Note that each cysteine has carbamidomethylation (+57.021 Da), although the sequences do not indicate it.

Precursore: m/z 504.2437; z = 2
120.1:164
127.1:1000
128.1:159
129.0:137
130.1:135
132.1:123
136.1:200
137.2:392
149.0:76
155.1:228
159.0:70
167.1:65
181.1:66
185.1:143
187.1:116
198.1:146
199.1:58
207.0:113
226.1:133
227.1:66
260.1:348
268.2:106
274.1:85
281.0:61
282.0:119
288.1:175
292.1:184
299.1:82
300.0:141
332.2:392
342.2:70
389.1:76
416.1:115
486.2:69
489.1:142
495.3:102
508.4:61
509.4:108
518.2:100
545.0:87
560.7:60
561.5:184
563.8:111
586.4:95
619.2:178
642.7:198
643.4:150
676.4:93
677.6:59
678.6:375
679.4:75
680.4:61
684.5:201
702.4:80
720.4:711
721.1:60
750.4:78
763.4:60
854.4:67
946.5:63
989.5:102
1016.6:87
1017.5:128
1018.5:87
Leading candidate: TWTTADFR[Label:13C(6)15N(4)] [99%]
Formula: C39[13C]6H64N8[15N]4O14 | Theoretical neutral mass: 1006.4748 Da | Precursor mass error: -1.9 ppm | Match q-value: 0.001 | Protein match: A-kinase anchor protein 8-like (AKAP8L, Q9ULX6) | Position in protein: 265-272 | Species: Homo sapiens | Residues the ladder does not order: T1-W2, A5-D6
Peak labels:
  720.4 y6
  332.2 y2
  260.1 a2
  619.2 y5
  288.1 b2
  120.1 imm. F
  185.1 y1
  495.3 precursor-H2O(2+)
  518.2 y4
  676.4 b6
  702.4 y6-H2O
  389.1 b3
  159.0 imm. W
  167.1 y1-H2O

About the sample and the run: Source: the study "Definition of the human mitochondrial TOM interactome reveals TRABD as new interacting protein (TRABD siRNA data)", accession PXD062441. Source species: Homo sapiens. Sample details: strain: HEK293 Flp-In T-REx; material: whole cell lysate; medium: SILAC DMEM high glucose with 10% dialyzed FBS; time: 72 h after siRNA transfection; silac mix: TRABD siRNA versus non-targeting siRNA. The peptides result from digestion with trypsin. Fragment spectra were generated by HCD and measured on Orbitrap Ascend. Fragment m/z values are accurate only to about 0.5.